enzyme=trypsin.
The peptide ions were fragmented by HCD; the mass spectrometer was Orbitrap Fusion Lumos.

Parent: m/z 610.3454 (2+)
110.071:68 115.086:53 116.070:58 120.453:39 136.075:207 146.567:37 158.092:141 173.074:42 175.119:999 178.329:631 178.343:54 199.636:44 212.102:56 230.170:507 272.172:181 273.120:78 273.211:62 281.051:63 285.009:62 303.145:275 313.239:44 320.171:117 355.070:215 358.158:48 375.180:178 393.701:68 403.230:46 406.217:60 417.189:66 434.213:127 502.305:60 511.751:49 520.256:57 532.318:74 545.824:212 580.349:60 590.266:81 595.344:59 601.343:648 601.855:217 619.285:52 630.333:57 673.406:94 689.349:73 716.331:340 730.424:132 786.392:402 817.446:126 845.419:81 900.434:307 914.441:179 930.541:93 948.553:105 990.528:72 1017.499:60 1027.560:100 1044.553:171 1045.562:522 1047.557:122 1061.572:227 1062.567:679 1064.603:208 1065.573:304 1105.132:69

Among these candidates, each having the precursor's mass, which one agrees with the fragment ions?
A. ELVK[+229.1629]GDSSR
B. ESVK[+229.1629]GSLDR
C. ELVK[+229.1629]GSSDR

B, that is, ESVK[+229.1629]GSLDR. Tally of matched b and y ions: 3 for A, 9 for B and 4 for C.

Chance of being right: 0.99
Peaks accounted for: 158.092 = y1-17 | 175.119 = y1 | 230.170 = intact tag | 273.120 = y2-17 | 403.230 = y3 | 502.305 = y7^2+ | 545.824 = y8^2+ | 601.343 = parent-18^2+ | 673.406 = b4 | 730.424 = b5 | 817.446 = b6 | 930.541 = b7 | 1027.560 = b8-18 | 1045.562 = b8